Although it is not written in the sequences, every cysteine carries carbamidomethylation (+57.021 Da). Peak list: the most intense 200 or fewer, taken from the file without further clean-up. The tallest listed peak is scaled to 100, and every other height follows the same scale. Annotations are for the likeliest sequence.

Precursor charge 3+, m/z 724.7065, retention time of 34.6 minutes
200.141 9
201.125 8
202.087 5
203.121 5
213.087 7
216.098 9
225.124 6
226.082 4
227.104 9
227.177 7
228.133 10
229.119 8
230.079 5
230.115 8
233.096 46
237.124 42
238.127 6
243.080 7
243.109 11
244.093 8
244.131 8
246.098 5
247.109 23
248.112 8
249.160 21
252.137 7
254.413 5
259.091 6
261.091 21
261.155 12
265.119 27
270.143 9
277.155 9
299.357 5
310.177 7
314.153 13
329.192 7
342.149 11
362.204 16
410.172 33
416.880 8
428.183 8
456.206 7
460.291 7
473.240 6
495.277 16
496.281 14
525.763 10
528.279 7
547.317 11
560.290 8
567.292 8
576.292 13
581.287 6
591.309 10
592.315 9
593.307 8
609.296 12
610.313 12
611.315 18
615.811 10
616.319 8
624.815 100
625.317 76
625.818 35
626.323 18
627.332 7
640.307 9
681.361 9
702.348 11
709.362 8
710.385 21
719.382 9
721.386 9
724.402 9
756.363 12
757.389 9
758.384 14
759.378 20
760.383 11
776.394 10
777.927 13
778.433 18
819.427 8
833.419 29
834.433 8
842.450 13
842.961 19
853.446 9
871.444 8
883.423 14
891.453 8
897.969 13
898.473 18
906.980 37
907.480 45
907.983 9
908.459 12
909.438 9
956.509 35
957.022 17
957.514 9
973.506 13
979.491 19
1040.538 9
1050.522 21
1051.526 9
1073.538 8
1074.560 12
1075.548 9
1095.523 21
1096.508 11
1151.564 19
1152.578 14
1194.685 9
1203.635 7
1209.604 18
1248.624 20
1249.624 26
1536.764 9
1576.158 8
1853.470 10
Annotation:
  261.155 y2
  362.204 y3
  591.309 y5
  719.382 y6
  833.419 y7
  721.386 y12 2+
  777.927 y13 2+
  842.450 y14 2+
  906.980 y15 2+
  956.509 y16 2+
  261.091 b2
  244.131 y2-NH3
  473.240 y4-NH3
  237.124 y4-NH3 2+
  702.348 y6-NH3
  897.969 y15-H2O 2+
  898.473 y15-NH3 2+
  243.080 b2-H2O
  342.149 b3-H2O
  1095.523 b9-H2O
  1096.508 b9-NH3
  1209.604 b10-NH3
  233.096 a2
  528.279 int(EELR)
  778.433 y13 2+ M+1
  907.480 y15 2+ M+1
  907.983 y15 2+ M+2
Assignment: EMVEELRPEIINQTQTNK, probability 99%
Modifications: none
Chemical formula: C91H154N26O33S
Error: +3.9 ppm
Intensity explained: 29%
Bond coverage: 10 of 17
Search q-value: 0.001
Source protein: Small ribosomal subunit protein RACK1 (NBPb, A0A3G1T1C1)
Neutral mass: 2171.098 Da
Residues the ladder does not order: E1-M2, R7-I11, T14-Q15, N17-K18

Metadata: Organism(s): Galleria mellonella. The protease here was trypsin. The mass spectrometer was Q Exactive HF.